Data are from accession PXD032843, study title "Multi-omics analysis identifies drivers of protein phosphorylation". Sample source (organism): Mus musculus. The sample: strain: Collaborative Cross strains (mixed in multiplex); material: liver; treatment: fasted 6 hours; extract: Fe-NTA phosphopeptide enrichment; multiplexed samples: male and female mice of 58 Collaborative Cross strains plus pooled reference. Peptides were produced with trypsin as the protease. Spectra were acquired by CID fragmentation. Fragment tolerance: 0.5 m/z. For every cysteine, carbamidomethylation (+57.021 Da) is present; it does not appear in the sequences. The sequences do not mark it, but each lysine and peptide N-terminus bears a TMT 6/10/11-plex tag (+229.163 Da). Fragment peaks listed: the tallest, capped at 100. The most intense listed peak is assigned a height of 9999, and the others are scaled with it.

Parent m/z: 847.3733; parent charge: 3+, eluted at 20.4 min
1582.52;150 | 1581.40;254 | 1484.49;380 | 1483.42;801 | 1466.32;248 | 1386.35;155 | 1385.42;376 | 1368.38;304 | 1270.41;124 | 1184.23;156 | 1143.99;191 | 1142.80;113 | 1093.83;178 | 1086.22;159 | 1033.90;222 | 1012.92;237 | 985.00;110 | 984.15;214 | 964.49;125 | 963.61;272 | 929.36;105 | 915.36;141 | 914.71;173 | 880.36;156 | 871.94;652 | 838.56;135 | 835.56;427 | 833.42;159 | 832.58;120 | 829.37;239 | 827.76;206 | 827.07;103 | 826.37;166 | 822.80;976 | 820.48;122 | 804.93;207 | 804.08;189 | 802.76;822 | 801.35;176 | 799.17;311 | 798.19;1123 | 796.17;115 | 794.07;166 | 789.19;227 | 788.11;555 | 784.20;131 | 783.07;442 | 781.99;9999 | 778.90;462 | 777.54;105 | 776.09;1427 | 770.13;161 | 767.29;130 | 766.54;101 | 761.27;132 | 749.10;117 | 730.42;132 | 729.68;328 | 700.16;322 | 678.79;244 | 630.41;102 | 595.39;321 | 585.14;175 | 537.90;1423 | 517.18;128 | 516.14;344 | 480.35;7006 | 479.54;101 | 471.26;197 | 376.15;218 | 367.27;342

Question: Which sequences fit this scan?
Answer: GNDS[Phospho]DGEAES[Phospho]DDPEKK, 99%

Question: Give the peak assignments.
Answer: 781.99 (b12-H2O++); 480.35 (y4++); 537.90 (y5++); 798.19 (b5); 822.80 (y11-H3PO4++); 1483.42 (b12-H3PO4); 871.94 (y11++); 778.90 (y9++); 1484.49 (b12-H3PO4 isotope); 516.14 (b3); 367.27 (y2++); 729.68 (y9-H3PO4++); 700.16 (b5-H3PO4); 595.39 (y6++); 799.17 (b5 isotope); 1368.38 (b11-H3PO4); 1581.40 (b12); 1466.32 (b11); 678.79 (y7++); 1012.92 (y13++); 1033.90 (b15-H3PO4++); 376.15 (y1); 984.15 (b7); 1582.52 (b12 isotope); 517.18 (b3 isotope); 985.00 (b7 isotope)

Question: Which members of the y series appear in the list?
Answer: y1, y2, y4, y5, y6, y7, y9, y11 and y13.

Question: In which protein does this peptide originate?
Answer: Vacuolar protein sorting-associated protein 4B (Vps4b, P46467), residues 99 to 114.

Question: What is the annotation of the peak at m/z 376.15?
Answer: Ion: y1. m/z: 376.15. Corresponds to the last residue (K), charge 1+.

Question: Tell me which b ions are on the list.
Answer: b3, b5, b7, b11 and b12.